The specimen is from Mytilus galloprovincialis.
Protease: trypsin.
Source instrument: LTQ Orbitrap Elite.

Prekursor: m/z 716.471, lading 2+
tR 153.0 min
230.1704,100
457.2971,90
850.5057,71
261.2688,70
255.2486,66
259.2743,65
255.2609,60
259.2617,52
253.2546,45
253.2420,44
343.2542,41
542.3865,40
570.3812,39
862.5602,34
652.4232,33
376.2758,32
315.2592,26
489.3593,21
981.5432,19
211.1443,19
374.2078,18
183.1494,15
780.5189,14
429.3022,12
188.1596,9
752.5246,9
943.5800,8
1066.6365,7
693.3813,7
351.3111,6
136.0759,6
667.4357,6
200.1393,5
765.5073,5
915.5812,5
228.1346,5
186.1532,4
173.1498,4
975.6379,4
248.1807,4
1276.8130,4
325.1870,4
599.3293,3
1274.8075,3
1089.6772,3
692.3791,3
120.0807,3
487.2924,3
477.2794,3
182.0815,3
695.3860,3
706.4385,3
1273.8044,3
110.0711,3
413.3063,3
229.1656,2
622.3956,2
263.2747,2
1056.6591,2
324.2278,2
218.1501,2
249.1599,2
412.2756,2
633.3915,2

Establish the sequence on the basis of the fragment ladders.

The uncharged mass of the precursor at m/z 716.471 (2+) is 1430.927 Da.

y series, read from the C-terminus, beginning at water plus a proton (19.018):
y1 376.2758: +357.2580 = K(+229.16)
y2 489.3593: +113.0835 = L/I
y3 652.4232: +163.0639 = Y
y4 765.5073: +113.0841 = L/I
y5 862.5602: +97.0529 = P
y6 975.6379: +113.0777 = L/I
y7 1089.6772: +114.0393 = N
Interval from the last y ion to the full peptide (MH+): 342.26 = L/I with the terminal +229.16

The b ions, taken from the N-terminus, build up from a proton (1.007):
b1 343.2542: +342.2469 = L/I with the terminal +229.16
b2 457.2971: +114.0429 = N
b3 570.3812: +113.0841 = L/I
b4 667.4357: +97.0545 = P
b5 780.5189: +113.0832 = L/I
b6 943.5800: +163.0611 = Y
b7 1056.6591: +113.0791 = L/I
Mass difference, last b ion to MH+ minus H2O: 357.27 = K(+229.16)

The match is the peptide (tmt)-LNLPIYIK(tmt). Its calculated mass is 1430.927 Da. The ladders do not distinguish L from I.

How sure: near certain
Peak assignments:
376.2758 y1
489.3593 y2
652.4232 y3
765.5073 y4
862.5602 y5
975.6379 y6
1089.6772 y7
343.2542 b1
457.2971 b2
570.3812 b3
667.4357 b4
780.5189 b5
943.5800 b6
1056.6591 b7
315.2592 a1
429.3022 a2
542.3865 a3
752.5246 a5
915.5812 a6
324.2278 int. LPI
325.1870 int. NLP
374.2078 int. PIY
487.2924 int. LPIY
136.0759 immonium Y
230.1704 tag ion